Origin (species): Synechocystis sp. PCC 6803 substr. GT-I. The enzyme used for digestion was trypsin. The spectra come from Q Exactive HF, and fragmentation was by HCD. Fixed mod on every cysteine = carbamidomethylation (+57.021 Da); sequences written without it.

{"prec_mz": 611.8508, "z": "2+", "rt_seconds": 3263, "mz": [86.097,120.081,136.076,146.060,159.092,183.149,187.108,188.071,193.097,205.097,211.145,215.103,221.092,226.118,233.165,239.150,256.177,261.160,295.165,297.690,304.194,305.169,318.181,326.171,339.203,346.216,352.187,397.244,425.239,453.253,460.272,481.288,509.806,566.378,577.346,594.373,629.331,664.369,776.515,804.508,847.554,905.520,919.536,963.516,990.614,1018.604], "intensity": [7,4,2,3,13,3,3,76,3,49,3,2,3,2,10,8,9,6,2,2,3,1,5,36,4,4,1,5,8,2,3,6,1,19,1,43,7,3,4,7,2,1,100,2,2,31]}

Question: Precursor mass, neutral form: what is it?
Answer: The calculation (m/z − 1.00728) × 2 returns 1221.687 Da.

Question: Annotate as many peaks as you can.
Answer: 205.10 [y1]; 629.33 [y5]; 256.18 [b2]; 481.29 [b4]; 594.37 [b5]; 297.69 [b5^2]; 346.22 [b6^2]; 804.51 [b7]; 919.54 [b8]; 460.27 [b8^2]; 1018.60 [b9]; 509.81 [b9^2]; 239.15 [b2-NH3]; 577.35 [b5-NH3]; 566.38 [a5]; 776.52 [a7]; 990.61 [a9]; 183.15 [int. IP-CO]; 187.11 [int. DV-CO]; 211.15 [int. IP]; 215.10 [int. DV]; 226.12 [int. PQ]; 326.17 [int. PLD]; 339.20 [int. PQI]; 425.24 [int. PLDV]; 664.37 [int. PQIPLD]; 86.10 [immonium L/I]; 159.09 [immonium W]

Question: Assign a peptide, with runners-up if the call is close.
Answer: VRPQIPLDVW (near certain)